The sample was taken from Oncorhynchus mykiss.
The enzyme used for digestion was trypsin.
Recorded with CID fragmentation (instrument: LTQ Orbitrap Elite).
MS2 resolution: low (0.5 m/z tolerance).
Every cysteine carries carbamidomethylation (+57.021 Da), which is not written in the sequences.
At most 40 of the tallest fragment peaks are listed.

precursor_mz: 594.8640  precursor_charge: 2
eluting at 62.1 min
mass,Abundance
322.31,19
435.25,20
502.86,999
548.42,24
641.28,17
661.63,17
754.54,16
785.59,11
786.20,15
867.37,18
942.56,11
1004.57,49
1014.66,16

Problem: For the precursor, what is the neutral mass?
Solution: That works out to 1187.713 Da: (m/z − 1.00728) × 2.

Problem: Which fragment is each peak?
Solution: 322.31 -> y2+, 548.42 -> y4+, 1004.57 -> y8+, 502.86 -> y8++, 754.54 -> b7+, 1014.66 -> b9+

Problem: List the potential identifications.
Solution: LAPM(+15.99)VIILFR (98%)

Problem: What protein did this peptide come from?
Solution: Vitellogenin (vtg1, Q92093), residues 1185 to 1194; the same sequence is also encoded elsewhere (other genes: 42).

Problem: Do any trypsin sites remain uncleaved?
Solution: No, none.

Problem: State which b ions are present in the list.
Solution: b7 and b9.

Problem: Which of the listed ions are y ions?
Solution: y2, y4 and y8.